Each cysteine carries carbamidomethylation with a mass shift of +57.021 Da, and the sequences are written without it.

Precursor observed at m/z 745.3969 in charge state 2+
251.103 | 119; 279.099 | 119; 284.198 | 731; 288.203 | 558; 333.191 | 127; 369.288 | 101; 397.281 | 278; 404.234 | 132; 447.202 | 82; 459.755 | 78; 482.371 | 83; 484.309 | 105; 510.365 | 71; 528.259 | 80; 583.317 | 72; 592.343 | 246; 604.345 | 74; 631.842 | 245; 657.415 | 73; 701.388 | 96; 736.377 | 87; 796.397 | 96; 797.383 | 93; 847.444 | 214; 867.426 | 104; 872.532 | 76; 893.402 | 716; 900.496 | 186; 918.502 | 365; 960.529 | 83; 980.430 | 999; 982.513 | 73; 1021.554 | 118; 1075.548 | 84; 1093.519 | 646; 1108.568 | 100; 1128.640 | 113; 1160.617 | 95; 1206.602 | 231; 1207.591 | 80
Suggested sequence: GLLLLSPEEYEAR [very likely]
Precursor mass error: -2.1 ppm
Intensity explained: 49%
Bond coverage: 4 of 12
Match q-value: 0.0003
Protein: Lipoprotein (MXAN_0659, Q1DEJ6)
Residues: 373-385
Measured neutral mass: 1488.779 Da
Residues whose order the peaks leave open: G1-L3, P7-R13
Labelled peaks: 284.198 b3 | 369.288 a4 | 397.281 b4 | 447.202 y7++ | 482.371 a5 | 510.365 b5 | 893.402 y7 | 980.430 y8 | 1093.519 y9 | 1206.602 y10

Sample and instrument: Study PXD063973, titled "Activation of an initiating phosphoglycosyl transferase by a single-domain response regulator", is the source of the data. Derived from Myxococcus xanthus DK 1622. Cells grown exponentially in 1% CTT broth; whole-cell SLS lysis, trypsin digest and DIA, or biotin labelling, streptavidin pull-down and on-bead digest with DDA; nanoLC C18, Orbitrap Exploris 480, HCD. Experimental condition: strain: DK1622 background; material: cells. For digestion, trypsin was used. Instrument used: Orbitrap Exploris 480. Fragmentation used: HCD.